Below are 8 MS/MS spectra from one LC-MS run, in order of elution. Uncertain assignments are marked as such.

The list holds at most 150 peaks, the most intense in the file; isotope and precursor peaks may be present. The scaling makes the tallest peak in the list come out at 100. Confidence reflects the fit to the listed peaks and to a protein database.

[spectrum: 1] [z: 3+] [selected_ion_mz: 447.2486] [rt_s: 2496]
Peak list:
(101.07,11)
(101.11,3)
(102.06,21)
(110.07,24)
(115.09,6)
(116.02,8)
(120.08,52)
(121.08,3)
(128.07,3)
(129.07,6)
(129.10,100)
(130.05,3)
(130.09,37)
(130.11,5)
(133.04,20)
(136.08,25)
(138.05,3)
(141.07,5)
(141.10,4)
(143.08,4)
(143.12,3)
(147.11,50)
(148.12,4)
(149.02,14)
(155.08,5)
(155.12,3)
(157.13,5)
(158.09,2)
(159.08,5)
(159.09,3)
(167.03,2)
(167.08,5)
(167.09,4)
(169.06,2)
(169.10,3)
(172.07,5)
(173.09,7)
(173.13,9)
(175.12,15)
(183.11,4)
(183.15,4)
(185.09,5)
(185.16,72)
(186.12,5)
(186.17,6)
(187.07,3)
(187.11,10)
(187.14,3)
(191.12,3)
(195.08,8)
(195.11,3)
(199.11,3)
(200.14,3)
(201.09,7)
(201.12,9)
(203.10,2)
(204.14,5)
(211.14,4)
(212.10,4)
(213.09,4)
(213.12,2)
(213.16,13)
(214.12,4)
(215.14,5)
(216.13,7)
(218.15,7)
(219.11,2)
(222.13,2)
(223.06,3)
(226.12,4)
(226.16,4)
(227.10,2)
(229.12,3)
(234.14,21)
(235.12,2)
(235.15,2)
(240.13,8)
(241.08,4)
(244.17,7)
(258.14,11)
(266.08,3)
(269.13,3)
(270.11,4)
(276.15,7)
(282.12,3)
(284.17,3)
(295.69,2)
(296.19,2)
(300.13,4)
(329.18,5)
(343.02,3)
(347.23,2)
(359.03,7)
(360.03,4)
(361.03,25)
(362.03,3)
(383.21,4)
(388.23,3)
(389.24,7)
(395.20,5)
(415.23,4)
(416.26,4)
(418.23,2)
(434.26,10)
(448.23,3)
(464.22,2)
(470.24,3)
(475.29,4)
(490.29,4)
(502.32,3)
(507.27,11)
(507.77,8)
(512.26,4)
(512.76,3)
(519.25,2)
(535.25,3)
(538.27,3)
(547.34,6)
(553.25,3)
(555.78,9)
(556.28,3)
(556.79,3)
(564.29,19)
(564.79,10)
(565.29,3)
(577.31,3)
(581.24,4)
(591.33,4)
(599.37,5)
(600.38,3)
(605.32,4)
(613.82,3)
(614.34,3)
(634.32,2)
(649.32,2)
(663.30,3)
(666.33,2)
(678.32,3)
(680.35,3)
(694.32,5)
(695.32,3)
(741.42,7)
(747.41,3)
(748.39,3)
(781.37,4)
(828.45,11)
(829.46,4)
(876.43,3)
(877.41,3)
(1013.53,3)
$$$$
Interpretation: LVNGQSH[Carbamidomethyl]ISLSK
Probability: 90%
Mods: carbamidomethylation on H7 | Formula: C57H98N18O19 | Bonds covered: 10 of 11 | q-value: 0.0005
Marked peaks: 129.10 y(1)-H2O, 185.16 a(2), 147.11 y(1), 130.09 y(1)-NH3, 110.07 H immonium, 234.14 y(2), 564.29 y(10)²⁺, 213.16 b(2), 828.45 y(7), 101.07 Q immonium, 507.27 y(9)²⁺, 564.79 y(10)²⁺ isotope, 434.26 y(4), 555.78 y(10)-NH3²⁺, 507.77 y(9)²⁺ isotope, 741.42 y(6), 216.13 y(2)-H2O, 186.17 a(2) isotope, 547.34 y(5), 130.11 y(1)-H2O isotope, 395.20 int. SH[Carbamidomethyl]I, 148.12 y(1) isotope, 829.46 y(7) isotope, 605.32 y(11)-NH3²⁺, 300.13 int. NGQ, 101.11 K immonium, 613.82 y(11)²⁺, 565.29 y(10)²⁺ 2nd isotope, 470.24 y(8)-NH3²⁺, 1013.53 y(9), 235.15 y(2) isotope, 347.23 y(3)

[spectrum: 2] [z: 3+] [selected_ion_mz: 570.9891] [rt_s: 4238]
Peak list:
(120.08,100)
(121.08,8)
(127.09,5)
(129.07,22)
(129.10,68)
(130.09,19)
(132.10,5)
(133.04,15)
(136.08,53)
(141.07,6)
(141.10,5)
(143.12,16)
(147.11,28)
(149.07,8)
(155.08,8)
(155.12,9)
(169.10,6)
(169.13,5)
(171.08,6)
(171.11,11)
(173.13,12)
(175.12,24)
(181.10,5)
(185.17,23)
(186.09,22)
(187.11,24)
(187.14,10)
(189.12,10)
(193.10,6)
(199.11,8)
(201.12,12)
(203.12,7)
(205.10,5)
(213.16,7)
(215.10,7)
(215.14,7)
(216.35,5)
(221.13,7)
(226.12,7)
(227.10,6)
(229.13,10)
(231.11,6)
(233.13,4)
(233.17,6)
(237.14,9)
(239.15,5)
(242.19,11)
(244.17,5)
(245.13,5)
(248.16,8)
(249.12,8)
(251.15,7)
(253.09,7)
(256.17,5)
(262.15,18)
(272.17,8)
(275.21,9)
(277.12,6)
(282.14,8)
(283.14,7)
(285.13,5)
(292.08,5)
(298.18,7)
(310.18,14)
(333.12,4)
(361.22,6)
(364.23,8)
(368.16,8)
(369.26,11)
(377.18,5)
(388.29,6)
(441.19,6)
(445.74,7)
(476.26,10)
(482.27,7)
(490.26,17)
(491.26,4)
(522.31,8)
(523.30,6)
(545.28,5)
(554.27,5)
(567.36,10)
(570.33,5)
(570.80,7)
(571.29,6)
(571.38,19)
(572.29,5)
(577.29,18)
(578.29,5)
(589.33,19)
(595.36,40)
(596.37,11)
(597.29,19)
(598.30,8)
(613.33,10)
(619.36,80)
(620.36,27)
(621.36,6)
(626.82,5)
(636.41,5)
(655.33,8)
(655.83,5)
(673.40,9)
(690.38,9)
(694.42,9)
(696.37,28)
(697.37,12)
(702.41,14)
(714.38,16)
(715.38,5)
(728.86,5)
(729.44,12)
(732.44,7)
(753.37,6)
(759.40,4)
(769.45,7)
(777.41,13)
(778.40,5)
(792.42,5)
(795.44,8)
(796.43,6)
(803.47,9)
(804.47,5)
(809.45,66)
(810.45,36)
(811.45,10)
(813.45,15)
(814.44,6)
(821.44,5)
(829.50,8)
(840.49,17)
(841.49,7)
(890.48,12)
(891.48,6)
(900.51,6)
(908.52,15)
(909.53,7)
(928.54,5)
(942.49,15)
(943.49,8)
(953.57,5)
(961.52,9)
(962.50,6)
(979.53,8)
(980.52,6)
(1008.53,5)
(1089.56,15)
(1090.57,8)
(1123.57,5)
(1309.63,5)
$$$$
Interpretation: IHLIS[Formyl]TQSAIPYALR
Probability: 20%
Also possible: IHLIST[Formyl]QSAIPYALR, probability 10%; IHLISTQS[Formyl]AIPYALR, probability 5%
Marked peaks, assuming the first: 619.36 y(5), 136.08 Y immonium, 620.36 y(5) isotope, 175.12 y(1), 490.26 b(9)²⁺, 310.18 y(5)²⁺, 890.48 b(8)-H2O, 803.47 y(7), 961.52 b(9)-H2O, 364.23 b(3), 979.53 b(9), 522.31 y(4), 251.15 b(2), 732.44 y(6), 445.74 b(8)-H2O²⁺, 621.36 y(5) 2nd isotope, 962.50 b(9)-NH3, 980.52 b(9) isotope, 821.44 b(7)

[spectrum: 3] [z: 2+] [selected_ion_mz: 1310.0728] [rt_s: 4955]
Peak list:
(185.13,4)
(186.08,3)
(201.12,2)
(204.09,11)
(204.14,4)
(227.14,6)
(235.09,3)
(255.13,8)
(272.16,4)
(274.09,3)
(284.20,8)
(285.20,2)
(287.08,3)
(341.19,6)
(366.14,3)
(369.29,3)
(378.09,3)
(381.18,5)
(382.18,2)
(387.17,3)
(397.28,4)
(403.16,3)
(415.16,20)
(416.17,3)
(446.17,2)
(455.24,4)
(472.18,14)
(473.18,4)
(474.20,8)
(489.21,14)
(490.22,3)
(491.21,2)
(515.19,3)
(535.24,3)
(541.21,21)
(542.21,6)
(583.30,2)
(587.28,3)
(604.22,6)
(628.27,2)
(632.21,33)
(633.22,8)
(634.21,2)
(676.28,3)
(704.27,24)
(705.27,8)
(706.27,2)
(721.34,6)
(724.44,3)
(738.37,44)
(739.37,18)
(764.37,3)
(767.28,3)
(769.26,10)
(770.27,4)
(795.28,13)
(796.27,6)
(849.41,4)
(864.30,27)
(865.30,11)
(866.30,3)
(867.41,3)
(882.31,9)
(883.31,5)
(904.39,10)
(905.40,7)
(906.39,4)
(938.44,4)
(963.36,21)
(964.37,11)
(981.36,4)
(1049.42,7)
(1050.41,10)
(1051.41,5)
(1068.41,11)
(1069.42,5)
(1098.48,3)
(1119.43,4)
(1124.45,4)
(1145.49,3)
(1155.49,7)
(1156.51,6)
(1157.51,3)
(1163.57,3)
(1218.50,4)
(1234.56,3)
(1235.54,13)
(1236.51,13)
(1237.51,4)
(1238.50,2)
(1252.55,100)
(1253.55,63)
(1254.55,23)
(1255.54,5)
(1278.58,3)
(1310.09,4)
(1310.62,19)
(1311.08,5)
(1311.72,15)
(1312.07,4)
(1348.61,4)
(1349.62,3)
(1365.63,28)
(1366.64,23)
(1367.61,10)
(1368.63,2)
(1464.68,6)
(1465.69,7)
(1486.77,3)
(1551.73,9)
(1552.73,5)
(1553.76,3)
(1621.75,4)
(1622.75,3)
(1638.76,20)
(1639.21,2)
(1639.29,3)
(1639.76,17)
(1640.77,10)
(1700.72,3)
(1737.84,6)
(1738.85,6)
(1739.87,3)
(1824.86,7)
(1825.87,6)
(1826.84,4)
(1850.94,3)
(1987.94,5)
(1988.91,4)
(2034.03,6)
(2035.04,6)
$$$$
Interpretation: [Delta:H(2)C(2)]-DLC[Carbamidomethyl]GC[Carbamidomethyl]YSVSSVLPGC[Carbamidomethyl]AEPWNHGK
Probability: 90%
Mods: an acetaldehyde adduct on the N-terminus, carbamidomethylation on C3, carbamidomethylation on C5 and carbamidomethylation on C15 | Bonds covered: 19 of 22 | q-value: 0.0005 | Taxon: Homo sapiens
Marked peaks: 1252.55 y(11), 1253.55 y(11) isotope, 738.37 y(6), 632.21 b(5), 1365.63 y(12), 864.30 b(7)-H2O, 1254.55 y(11) 2nd isotope, 1366.64 y(12) isotope, 963.36 b(8)-H2O, 1638.76 y(15), 415.16 b(3), 739.37 y(6) isotope, 1639.76 y(15) isotope, 472.18 b(4), 795.28 b(6), 1236.51 b(11)-H2O, 1068.41 b(9), 964.37 b(8)-H2O isotope, 865.30 b(7)-H2O isotope, 1640.77 y(15) 2nd isotope, 1050.41 b(9)-H2O, 1367.61 b(12), 1551.73 y(14), 882.31 b(7), 255.13 b(2), 633.22 b(5) isotope, 1155.49 y(10), 1465.69 y(13) isotope, 1824.86 y(17), 1825.87 y(17) isotope, 1738.85 y(16) isotope, 604.22 a(5), 721.34 y(6)-NH3, 227.14 a(2), 341.19 y(3), 796.27 b(6) isotope, 1464.68 y(13), 1737.84 y(16), 1069.42 b(9) isotope, 1051.41 b(9)-H2O isotope, 1255.54 y(11) 3rd isotope, 1552.73 y(14) isotope, 1987.94 y(18), 883.31 b(7) isotope, 1237.51 b(11)-H2O isotope, 1621.75 y(15)-NH3, 455.24 y(4), 849.41 y(7)-H2O, 473.18 b(4) isotope, 938.44 y(8), 204.14 y(2), 1348.61 y(12)-NH3, 416.17 b(3) isotope, 515.19 int. PGC[Carbamidomethyl]AE, 1098.48 y(9), 1349.62 y(12)-NH3 isotope, 867.41 y(7), 378.09 int. C[Carbamidomethyl]GC[Carbamidomethyl], 1622.75 y(15)-NH3 isotope, 387.17 a(3), 535.24 int. PWNH

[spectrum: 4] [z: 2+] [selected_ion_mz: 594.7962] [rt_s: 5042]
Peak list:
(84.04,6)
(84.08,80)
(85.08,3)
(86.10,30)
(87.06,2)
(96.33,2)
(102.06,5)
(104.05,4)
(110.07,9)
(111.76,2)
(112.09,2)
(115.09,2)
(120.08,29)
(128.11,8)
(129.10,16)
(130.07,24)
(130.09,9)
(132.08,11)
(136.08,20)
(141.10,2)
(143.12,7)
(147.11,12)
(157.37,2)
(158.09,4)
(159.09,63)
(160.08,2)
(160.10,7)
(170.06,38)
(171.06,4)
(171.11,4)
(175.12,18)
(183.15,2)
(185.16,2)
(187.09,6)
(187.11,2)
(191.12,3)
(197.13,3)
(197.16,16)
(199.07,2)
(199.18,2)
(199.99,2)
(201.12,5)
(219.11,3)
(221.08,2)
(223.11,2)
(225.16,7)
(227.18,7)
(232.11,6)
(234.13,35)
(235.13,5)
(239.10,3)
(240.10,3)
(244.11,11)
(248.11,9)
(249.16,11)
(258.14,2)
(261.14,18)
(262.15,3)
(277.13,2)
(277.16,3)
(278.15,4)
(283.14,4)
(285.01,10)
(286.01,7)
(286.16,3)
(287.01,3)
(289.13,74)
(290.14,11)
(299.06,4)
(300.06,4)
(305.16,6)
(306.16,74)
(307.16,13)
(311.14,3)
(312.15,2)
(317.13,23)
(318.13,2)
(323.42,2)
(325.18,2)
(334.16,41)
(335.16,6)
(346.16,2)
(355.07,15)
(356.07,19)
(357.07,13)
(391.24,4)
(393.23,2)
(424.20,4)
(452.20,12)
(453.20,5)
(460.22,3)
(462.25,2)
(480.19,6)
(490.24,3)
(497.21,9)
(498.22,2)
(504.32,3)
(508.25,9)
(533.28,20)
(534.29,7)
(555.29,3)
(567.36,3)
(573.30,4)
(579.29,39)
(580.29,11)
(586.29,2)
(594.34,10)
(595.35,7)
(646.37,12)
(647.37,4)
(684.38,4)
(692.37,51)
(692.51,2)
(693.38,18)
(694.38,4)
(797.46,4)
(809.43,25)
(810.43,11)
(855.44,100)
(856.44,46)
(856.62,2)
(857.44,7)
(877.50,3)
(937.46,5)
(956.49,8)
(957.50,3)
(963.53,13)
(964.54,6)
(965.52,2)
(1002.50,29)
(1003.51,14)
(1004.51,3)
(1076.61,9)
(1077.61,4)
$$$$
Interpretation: WFYIAS[Formyl]AFR
Probability: 90%
Mods: formylation on S6 | Formula: C60H77N13O13 | Bonds covered: 7 of 8 | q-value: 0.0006
Marked peaks: 855.44 y(7), 306.16 a(2), 159.09 W immonium, 692.37 y(6), 856.44 y(7) isotope, 334.16 b(2), 579.29 y(5), 86.10 L/I immonium, 1002.50 y(8), 120.08 F immonium, 136.08 Y immonium, 693.38 y(6) isotope, 175.12 y(1), 1003.51 y(8) isotope, 307.16 a(2) isotope, 580.29 y(5) isotope, 508.25 y(4), 497.21 b(3), 160.10 W immonium isotope, 857.44 y(7) 2nd isotope, 335.16 b(2) isotope, 305.16 y(2)-NH3, 283.14 int. FY-CO, 158.09 y(1)-NH3, 694.38 y(6) 2nd isotope, 311.14 int. FY, 191.12 int. AF-CO, 219.11 int. AF, 490.24 y(4)-H2O, 1004.51 y(8) 2nd isotope, 393.23 y(3), 112.09 R-NH3 immonium, 498.22 b(3) isotope

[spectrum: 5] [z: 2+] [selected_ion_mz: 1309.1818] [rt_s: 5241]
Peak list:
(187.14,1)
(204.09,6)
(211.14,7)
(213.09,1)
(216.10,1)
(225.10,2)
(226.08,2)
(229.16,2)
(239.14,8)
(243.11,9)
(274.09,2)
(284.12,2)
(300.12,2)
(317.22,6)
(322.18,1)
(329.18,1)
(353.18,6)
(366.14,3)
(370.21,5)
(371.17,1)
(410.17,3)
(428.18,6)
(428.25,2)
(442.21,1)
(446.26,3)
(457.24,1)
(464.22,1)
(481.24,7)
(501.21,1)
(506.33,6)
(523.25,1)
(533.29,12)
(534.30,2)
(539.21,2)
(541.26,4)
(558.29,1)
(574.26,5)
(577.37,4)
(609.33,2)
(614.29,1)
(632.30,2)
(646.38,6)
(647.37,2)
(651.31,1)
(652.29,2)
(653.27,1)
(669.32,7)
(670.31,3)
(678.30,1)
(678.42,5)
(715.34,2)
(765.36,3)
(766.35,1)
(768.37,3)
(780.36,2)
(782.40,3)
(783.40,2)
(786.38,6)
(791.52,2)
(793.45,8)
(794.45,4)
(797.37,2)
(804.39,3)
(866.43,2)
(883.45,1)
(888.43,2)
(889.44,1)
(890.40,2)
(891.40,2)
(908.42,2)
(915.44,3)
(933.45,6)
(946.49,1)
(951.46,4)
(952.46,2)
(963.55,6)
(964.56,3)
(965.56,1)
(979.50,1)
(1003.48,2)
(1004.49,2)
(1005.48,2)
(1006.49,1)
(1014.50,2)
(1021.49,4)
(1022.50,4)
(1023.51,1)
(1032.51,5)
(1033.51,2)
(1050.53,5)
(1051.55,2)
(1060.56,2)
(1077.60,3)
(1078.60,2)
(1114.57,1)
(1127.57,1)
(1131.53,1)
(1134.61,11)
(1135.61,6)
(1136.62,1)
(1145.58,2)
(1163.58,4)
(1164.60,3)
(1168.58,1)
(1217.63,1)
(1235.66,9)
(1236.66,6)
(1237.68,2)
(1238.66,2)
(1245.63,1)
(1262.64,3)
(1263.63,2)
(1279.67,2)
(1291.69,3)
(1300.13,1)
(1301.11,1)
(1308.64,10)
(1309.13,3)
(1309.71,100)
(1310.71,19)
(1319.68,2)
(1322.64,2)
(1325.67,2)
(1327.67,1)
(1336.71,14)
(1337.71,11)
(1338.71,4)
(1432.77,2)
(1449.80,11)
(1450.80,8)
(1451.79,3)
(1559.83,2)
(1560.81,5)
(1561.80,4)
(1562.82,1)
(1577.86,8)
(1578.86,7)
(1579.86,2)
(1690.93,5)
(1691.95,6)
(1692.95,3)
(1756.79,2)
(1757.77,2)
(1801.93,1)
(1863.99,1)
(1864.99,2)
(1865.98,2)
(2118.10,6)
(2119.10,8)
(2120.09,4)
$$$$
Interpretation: KADGSYAAWLSRGSSTWLTAFVLK via the M+2 peak
Probability: 60%
Marked peaks: 1235.66 y(11)-NH3, 1236.66 y(11)-NH3 isotope, 506.33 y(4), 678.42 y(6), 577.37 y(5), 1291.69 y(12)-H2O, 791.52 y(7)

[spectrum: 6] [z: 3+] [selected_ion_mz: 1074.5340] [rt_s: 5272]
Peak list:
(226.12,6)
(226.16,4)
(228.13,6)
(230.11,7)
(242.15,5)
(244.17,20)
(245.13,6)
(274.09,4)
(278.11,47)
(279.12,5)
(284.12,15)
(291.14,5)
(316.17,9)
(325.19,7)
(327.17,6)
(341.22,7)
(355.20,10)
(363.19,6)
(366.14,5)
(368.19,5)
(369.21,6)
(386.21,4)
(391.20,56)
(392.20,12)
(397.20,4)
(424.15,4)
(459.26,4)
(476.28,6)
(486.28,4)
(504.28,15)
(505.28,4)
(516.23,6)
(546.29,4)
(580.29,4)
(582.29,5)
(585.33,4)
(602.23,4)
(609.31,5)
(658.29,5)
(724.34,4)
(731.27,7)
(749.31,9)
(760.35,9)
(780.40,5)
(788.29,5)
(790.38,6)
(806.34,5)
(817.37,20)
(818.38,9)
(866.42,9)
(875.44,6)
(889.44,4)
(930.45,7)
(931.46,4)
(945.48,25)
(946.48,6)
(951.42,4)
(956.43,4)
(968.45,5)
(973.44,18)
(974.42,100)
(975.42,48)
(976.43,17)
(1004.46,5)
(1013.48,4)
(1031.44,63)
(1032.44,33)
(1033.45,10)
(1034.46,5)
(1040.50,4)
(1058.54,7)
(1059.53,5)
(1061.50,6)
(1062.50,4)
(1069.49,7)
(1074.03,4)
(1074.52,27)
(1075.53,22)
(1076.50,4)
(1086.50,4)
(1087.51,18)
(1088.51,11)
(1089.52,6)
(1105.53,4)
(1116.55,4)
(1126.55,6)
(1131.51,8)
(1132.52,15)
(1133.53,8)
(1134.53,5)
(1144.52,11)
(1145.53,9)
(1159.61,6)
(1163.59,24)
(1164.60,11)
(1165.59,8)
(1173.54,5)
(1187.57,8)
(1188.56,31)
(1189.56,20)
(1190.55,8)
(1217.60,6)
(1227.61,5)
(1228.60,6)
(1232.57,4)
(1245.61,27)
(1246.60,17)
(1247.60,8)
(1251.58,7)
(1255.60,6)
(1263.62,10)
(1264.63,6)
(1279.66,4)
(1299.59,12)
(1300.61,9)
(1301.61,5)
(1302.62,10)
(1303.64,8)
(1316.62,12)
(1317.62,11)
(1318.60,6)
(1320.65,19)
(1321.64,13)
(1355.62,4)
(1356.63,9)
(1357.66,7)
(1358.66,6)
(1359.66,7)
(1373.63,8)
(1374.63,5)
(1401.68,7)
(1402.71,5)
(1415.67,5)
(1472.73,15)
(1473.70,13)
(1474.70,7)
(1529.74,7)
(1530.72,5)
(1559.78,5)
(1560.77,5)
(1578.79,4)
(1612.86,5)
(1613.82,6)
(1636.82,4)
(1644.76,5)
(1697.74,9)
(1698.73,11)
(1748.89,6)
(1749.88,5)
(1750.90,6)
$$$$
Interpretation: no confident match

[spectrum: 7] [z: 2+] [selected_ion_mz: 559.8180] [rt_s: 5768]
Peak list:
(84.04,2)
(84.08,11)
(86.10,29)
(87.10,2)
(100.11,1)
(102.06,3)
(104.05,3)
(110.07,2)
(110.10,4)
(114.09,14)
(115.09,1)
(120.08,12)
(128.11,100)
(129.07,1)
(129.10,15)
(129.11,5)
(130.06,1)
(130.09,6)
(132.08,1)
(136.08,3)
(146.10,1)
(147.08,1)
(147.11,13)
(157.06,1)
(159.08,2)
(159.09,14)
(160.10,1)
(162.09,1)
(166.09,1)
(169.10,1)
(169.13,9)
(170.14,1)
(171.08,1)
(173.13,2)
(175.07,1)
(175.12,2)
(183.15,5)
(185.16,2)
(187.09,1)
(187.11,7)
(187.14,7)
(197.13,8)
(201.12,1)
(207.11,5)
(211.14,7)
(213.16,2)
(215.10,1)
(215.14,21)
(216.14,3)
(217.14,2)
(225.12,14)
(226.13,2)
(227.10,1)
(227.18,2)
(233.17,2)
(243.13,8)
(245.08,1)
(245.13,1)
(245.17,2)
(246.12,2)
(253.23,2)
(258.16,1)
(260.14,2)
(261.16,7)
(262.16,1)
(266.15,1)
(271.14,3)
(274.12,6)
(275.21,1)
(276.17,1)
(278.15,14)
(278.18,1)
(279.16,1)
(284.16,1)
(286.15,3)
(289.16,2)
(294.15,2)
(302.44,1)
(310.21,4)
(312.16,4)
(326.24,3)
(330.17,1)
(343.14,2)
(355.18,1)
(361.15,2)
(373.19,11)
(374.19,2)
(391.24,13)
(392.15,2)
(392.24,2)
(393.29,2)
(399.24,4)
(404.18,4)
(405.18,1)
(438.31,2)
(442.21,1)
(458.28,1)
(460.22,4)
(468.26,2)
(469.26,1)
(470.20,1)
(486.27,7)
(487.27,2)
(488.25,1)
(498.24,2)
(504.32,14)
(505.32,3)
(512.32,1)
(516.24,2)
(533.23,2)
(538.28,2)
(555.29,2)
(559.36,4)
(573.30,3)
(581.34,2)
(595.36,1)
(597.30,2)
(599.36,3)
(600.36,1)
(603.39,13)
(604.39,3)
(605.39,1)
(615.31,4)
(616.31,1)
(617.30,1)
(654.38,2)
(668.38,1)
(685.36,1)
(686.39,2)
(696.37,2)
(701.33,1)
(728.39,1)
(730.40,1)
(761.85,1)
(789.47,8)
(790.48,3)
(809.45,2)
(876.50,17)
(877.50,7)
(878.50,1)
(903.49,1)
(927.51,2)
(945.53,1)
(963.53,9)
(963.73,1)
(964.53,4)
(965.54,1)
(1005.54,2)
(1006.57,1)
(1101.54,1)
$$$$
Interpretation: [Acetyl]-LSSWVLLMK
Probability: 90%
Mods: acetylation on the N-terminus | Formula: C53H87N11O13S | Bonds covered: 8 of 8 | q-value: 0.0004 | Taxon: Homo sapiens
Marked peaks: 128.11 a(1), 86.10 L/I immonium, 215.14 a(2), 876.50 y(7), 129.10 y(1)-H2O, 504.32 y(4), 225.12 b(2)-H2O, 278.15 y(2), 159.09 W immonium, 147.11 y(1), 391.24 y(3), 603.39 y(5), 84.08 K-NH3 immonium, 373.19 int. SWV, 963.53 y(8), 243.13 b(2), 789.47 y(6), 877.50 y(7) isotope, 486.27 int. SWVL, 130.09 y(1)-NH3, 274.12 int. SW, 129.11 a(1) isotope, 312.16 b(3)-H2O, 964.53 y(8) isotope, 615.31 b(5), 460.22 int. SSWV, 399.24 int. WVL, 505.32 y(4) isotope, 104.05 M immonium, 326.24 int. VLL, 790.48 y(6) isotope, 604.39 y(5) isotope, 216.14 a(2) isotope, 286.15 int. WV, 213.16 int. VL, 185.16 int. VL-CO, 227.18 int. LL, 246.12 int. SW-CO, 374.19 int. SWV isotope, 361.15 int. SSW, 343.14 int. SSW-H2O, 487.27 int. SWVL isotope, 498.24 b(4)-H2O, 260.14 y(2)-H2O, 217.14 int. LM-CO, 87.10 L/I immonium isotope, 226.13 b(2)-H2O isotope, 597.30 b(5)-H2O, 392.24 y(3) isotope, 516.24 b(4), 878.50 y(7) 2nd isotope, 258.16 int. WV-CO, 965.54 y(8) 2nd isotope, 157.06 int. SS-H2O, 512.32 int. WVLL, 279.16 y(2) isotope, 147.08 int. SS-CO, 175.07 int. SS, 488.25 a(4), 160.10 W immonium isotope, 728.39 b(6), 330.17 b(3), 355.18 int. SWV-H2O, 945.53 y(8)-H2O, 245.13 int. LM

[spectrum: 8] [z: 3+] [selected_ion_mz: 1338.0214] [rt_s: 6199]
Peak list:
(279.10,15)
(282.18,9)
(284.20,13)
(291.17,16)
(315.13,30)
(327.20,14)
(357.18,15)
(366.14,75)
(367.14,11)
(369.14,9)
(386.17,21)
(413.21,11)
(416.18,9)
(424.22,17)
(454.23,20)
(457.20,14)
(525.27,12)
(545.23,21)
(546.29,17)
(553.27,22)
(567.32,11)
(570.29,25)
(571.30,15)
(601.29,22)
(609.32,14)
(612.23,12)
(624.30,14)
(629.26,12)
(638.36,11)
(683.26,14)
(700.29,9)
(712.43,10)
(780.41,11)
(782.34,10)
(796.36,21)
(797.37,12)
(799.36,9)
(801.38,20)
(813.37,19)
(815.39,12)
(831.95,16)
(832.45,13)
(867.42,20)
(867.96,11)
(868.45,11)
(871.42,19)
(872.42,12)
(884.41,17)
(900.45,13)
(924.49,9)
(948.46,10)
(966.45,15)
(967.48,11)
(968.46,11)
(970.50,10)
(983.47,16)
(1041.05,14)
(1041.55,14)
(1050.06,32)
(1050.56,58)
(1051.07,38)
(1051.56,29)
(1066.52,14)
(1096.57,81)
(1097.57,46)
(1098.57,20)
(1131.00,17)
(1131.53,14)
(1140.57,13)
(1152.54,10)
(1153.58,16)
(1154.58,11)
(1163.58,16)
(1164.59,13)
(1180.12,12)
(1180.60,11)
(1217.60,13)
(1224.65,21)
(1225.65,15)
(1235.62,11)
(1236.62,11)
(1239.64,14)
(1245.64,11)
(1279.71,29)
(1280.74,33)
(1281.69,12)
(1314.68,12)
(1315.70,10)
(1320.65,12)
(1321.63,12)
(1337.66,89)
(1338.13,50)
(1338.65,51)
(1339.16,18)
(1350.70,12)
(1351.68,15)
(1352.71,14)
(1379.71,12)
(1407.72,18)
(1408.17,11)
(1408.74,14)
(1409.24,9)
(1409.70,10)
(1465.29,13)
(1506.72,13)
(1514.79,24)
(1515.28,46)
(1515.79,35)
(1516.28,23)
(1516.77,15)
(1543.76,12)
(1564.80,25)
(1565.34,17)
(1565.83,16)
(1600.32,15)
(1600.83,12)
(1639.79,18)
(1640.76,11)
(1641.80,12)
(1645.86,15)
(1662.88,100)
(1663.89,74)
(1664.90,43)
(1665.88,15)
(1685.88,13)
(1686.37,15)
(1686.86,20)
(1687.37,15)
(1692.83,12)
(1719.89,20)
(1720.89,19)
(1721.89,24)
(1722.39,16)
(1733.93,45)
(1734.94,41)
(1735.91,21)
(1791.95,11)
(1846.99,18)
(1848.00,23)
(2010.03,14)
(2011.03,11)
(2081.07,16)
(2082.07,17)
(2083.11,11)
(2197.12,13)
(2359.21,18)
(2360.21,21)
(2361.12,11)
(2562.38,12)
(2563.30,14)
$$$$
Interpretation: no peptide assigned

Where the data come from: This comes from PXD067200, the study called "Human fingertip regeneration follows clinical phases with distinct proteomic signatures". Organism: Homo sapiens. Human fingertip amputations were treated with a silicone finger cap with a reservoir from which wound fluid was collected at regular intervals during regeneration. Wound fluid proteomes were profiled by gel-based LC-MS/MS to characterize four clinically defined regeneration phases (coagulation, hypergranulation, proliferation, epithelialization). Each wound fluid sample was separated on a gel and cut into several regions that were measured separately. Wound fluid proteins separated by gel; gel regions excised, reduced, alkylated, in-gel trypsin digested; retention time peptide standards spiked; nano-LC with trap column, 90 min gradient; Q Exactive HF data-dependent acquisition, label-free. Sample conditions: material: wound fluid; clinical group: fingertip amputation wound; treatment: silicone finger cap. Digestion was done with trypsin. The experiment used Q Exactive HF as its mass spectrometer.